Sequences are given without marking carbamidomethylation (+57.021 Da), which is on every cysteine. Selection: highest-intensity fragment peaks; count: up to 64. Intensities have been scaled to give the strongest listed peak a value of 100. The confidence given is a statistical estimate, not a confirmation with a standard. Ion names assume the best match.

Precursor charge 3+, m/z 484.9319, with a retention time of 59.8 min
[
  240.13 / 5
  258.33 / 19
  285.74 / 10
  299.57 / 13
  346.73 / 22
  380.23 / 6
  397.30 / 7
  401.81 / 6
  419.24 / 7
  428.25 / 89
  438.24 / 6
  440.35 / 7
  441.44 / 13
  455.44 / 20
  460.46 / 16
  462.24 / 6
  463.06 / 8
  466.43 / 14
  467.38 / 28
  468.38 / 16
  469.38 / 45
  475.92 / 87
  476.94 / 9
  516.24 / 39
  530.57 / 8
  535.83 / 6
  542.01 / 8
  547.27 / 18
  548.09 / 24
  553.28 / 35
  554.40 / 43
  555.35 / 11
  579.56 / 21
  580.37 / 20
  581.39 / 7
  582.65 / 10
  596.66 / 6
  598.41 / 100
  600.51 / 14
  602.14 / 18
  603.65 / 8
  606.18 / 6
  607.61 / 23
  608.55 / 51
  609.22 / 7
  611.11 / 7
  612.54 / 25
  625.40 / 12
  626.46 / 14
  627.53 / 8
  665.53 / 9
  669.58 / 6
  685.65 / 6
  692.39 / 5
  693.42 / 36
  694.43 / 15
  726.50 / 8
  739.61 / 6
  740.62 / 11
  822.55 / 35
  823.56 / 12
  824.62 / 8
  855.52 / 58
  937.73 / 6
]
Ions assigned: y3 +DER at 419.24, y4 +P at 516.24, y7 +PEL at 855.52, y7^2 at 428.25, b5 at 598.41, b8 +PEL at 937.73, b8^2 at 469.38, b4-H2O at 467.38, b8-H2O^2 at 460.46
Call: VRQTIPELPDER (high)
Monoisotopic mass: 1451.7732 Da
Error: +0.4 ppm
Intensity explained: 31%
Backbone bonds with an ion: 3 of 11
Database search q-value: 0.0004
Taxon: Staphylococcus aureus

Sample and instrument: Source organism: Staphylococcus aureus subsp. aureus str. Newman. Enzyme used for proteolysis: trypsin. Fragmentation | CID. MS2 resolution: low (0.5 m/z tolerance).